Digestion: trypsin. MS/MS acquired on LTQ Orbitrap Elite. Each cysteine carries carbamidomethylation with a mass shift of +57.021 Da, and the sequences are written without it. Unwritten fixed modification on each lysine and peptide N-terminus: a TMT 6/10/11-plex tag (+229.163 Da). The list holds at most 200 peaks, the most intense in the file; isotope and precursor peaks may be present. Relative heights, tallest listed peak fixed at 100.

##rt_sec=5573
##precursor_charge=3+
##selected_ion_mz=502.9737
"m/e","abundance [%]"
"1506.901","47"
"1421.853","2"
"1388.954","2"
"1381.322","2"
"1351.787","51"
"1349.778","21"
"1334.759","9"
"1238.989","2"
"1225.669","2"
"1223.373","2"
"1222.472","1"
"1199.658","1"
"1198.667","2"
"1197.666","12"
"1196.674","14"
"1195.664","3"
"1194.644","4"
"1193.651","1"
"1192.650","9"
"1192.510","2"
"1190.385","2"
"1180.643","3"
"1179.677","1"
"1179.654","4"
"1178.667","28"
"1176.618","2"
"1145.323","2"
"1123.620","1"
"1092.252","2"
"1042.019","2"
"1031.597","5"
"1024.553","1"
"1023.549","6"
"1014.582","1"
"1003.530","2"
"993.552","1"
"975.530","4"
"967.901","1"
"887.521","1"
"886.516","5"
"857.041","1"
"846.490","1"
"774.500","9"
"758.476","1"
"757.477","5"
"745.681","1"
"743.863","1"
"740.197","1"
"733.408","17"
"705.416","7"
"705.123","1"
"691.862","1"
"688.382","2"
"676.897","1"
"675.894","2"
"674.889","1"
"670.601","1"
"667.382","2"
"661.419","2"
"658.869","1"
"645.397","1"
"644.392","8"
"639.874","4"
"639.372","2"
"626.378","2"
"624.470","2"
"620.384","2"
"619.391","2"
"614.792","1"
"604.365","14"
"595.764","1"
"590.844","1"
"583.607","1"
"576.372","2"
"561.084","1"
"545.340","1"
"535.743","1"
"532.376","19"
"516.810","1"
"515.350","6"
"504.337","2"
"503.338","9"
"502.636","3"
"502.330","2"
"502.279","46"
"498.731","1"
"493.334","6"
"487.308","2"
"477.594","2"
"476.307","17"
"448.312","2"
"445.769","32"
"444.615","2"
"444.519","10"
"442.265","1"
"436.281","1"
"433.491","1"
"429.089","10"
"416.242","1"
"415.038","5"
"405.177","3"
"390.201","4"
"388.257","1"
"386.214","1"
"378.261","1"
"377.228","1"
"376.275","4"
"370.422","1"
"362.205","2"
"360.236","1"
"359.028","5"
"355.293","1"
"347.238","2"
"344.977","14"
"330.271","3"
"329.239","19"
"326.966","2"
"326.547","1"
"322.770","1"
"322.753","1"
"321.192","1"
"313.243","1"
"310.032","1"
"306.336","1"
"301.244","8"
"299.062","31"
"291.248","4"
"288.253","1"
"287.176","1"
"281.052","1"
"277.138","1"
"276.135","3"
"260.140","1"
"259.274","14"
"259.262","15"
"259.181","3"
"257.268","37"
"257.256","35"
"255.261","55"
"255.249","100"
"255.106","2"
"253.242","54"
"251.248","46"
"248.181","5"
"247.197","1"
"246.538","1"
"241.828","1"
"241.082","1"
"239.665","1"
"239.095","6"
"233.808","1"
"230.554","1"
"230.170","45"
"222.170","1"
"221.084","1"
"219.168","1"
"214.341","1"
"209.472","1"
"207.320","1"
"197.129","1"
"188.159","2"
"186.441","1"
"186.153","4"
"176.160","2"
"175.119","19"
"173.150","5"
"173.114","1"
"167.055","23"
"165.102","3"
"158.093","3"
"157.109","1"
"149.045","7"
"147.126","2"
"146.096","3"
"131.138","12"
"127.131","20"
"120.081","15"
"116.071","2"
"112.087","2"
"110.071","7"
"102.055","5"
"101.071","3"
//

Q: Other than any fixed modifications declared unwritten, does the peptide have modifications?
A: Modifications to report: none.

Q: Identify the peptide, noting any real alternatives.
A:
- VFQELEKR [0.99]

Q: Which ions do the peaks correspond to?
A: 101.071 imm(Q), 102.055 imm(E), 112.087 imm(R-17), 120.081 imm(F), 127.131 reporter ion, 131.138 reporter ion, 157.109 y1-18, 158.093 y1-17, 175.119 y1, 230.170 tag ion, 301.244 a1, 329.239 b1, 448.312 a2, 476.307 b2, 515.350 y2-17, 532.376 y2, 576.372 a3, 604.365 b3, 644.392 y3-17, 645.397 y3-17 isotope, 661.419 y3, 705.416 a4, 733.408 b4, 757.477 y4-17, 758.476 y4-17 isotope, 774.500 y4, 846.490 b5, 886.516 y5-17, 887.521 y5-17 isotope, 975.530 b6, 1014.582 y6-17, 1031.597 y6, 1178.667 y7, 1179.677 y7 isotope, 1506.901 precursor